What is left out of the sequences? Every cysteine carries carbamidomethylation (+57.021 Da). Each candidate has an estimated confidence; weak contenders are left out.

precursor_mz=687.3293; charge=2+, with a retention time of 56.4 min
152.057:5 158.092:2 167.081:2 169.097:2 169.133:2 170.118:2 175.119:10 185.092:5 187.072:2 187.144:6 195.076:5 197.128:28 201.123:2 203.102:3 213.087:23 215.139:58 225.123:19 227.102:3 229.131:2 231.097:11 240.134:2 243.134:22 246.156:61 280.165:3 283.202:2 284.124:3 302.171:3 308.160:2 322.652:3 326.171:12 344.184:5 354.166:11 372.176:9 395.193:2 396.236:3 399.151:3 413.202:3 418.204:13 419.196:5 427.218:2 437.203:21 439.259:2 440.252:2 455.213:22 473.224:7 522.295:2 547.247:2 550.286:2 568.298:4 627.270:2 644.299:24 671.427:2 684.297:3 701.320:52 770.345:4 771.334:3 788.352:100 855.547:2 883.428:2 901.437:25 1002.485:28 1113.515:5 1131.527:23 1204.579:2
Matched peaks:
- 158.092: y1-NH3
- 175.119: y1
- 187.072: int EG
- 201.123: int LS
- 203.102: int ET-CO
- 213.087: int ET-H2O
- 215.139: a2
- 225.123: b2-H2O
- 227.102: int PE
- 229.131: y2-NH3
- 231.097: int ET
- 243.134: b2
- 246.156: y2
- 284.124: int GPE
- 302.171: int TLS
- 322.652: y6²⁺
- 344.184: a3
- 354.166: b3-H2O
- 372.176: b3
- 399.151: int PEGD
- 418.204: y4
- 455.213: b4-H2O
- 473.224: b4
- 547.247: y5
- 568.298: b5-H2O
- 627.270: y6-NH3
- 644.299: y6
- 684.297: y7-NH3
- 701.320: y7
- 770.345: y8-H2O
- 788.352: y8
- 883.428: y9-H2O
- 901.437: y9
- 1002.485: y10
- 1113.515: y11-H2O
- 1131.527: y11
Proposed sequence: EIETLSGPEGDAR, probability 99%
Modified residues: none; Matched intensity: 81%; Backbone bonds with an ion: 10 of 12; Neutral mass: 1372.644 Da; Stretches of unproven order: E1-I2, G10-D11

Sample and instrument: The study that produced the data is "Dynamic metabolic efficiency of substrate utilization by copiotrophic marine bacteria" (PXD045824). The study covers Alteromonas macleodii and Ruegeria pomeroyi DSS-3. Conditions of this sample: strain: DSS-3; material: cells; medium: glucose + acetate. Proteins were digested with trypsin. Instrument: Orbitrap Fusion.